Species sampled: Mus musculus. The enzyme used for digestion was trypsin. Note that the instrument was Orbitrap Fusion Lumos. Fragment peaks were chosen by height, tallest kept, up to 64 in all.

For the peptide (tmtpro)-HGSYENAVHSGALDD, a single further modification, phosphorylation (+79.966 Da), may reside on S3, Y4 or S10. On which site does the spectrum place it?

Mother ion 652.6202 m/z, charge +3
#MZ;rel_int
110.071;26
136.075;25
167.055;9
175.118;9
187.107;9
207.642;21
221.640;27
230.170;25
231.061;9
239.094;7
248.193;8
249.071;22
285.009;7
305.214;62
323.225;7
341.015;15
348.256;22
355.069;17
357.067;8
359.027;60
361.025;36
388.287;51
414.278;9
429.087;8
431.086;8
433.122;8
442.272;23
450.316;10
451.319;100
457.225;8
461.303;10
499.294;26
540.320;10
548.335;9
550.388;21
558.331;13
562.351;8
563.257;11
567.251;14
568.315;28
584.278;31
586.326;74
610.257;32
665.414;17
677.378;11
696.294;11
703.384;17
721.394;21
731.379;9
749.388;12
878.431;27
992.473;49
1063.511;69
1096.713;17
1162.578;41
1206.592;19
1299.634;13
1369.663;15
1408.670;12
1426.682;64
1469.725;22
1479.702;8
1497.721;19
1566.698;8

The modification is assigned to S10: (tmtpro)-HGSYENAVHS(ph)GALDD. It is S10, and not Y4, that fits b6 at 992.473, b7 at 1063.511 and b8 at 1162.578. The assignment to S10 agrees with b3 at 586.326, b6 at 992.473 and b7 at 1063.511, while the assignment to S3 does not.

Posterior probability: 0.99
What each peak is:
| m/z | ion |
|---|---|
| 586.33 | b3 |
| 1063.51 | b7 |
| 305.21 | cleaved tag |
| 992.47 | b6 |
| 1162.58 | b8 |
| 568.32 | b3-H2O |
| 221.64 | b1++ |
| 878.43 | b5 |
| 499.29 | b2 |
| 110.07 | H immonium |
| 136.08 | Y immonium |
| 442.27 | b1 |
| 249.07 | y2 |
| 721.39 | a4 |
| 1299.63 | b9 |
| 558.33 | a3 |
| 749.39 | b4 |
| 696.29 | y7-H3PO4 |
| 731.38 | b4-H2O |
| 231.06 | y2-H2O |
| 414.28 | a1 |
| 433.12 | int. HS(ph)GA |